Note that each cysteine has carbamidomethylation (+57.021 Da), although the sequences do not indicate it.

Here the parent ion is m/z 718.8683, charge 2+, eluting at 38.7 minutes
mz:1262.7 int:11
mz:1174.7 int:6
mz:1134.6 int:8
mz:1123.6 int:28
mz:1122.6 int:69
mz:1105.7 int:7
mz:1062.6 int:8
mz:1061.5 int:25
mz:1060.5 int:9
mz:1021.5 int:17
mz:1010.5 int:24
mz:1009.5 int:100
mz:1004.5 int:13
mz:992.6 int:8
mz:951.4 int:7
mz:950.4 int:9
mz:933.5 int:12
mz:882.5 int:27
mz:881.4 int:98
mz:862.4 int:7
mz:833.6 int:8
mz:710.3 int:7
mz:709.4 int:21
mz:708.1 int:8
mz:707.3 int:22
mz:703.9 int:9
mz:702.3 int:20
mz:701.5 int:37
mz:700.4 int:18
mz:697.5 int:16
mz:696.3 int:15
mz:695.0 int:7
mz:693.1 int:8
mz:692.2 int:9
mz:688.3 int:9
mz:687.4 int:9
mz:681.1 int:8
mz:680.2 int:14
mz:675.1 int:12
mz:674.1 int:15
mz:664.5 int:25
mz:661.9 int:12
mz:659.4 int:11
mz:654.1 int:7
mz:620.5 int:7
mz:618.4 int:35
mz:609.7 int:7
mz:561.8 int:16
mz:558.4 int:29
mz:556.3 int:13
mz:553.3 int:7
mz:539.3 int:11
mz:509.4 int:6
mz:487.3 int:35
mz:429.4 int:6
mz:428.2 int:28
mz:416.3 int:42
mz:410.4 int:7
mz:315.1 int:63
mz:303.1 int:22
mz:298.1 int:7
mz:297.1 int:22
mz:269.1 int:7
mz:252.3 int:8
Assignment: NSILQYCAALQR 99%
Molecular formula: C61H101N19O19S
Calculated mass: 1435.7242 Da
Precursor mass error: -1.5 ppm
Protein match: Uncharacterized protein (Tb09.211.0950, Q38E61)
Position in protein: 943-954
Organism: Trypanosoma brucei
Measured neutral mass: 1435.722 Da
Interpreted peaks: 297.1 -> b3-H2O, 303.1 -> y2, 315.1 -> b3, 410.4 -> b4-H2O, 416.3 -> y3, 428.2 -> b4, 487.3 -> y4, 539.3 -> b5-NH3, 556.3 -> b5, 558.4 -> y5, 561.8 -> y9++, 618.4 -> y10++, 661.9 -> y11++, 701.5 -> b6-H2O, 862.4 -> b7-NH3, 881.4 -> y7, 882.5 -> y7 iso1, 933.5 -> b8-NH3, 950.4 -> b8, 1004.5 -> b9-NH3, 1009.5 -> y8, 1010.5 -> y8 iso1, 1021.5 -> b9, 1122.6 -> y9, 1123.6 -> y9 iso1, 1134.6 -> b10, 1262.7 -> b11

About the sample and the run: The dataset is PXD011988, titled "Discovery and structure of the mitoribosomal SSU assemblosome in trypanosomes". This sample is of Trypanosoma brucei brucei TREU927 origin. The sample: strain: TREU927; material: affinity-purified mitoribosomal small subunit assembly intermediate. The peptides come from proteins digested with trypsin. The measurements were made on LTQ Orbitrap Elite. Fragment masses are of low resolution, good to about 0.5 m/z.